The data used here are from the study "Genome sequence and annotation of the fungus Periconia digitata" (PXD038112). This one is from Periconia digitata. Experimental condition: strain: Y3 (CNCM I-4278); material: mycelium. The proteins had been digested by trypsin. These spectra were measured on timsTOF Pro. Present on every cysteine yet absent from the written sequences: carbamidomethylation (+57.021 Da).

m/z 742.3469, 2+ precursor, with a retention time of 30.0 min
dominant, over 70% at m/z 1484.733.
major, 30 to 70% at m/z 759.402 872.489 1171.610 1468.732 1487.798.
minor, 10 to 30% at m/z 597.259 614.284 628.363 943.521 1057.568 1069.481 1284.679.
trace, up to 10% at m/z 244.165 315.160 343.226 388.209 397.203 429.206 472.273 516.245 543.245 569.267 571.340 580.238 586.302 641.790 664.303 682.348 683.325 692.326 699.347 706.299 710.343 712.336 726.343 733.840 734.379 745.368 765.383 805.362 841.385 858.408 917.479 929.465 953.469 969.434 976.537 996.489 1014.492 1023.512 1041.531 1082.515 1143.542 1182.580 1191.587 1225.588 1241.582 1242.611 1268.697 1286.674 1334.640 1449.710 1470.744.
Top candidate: LDSVTYVWDEEK (prob. 90%)
Modified residues: none | Formula: C67H98N14O24 | Theoretical neutral mass: 1482.6878 Da | Backbone bonds with an ion: 3 of 11 | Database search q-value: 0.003 | Observed mass: 1482.679 Da
Interpreted peaks: 1069.481: y8, 805.362: y6, 397.203: b4-H2O, 706.299: y5, 733.840: precursor-NH3(2+)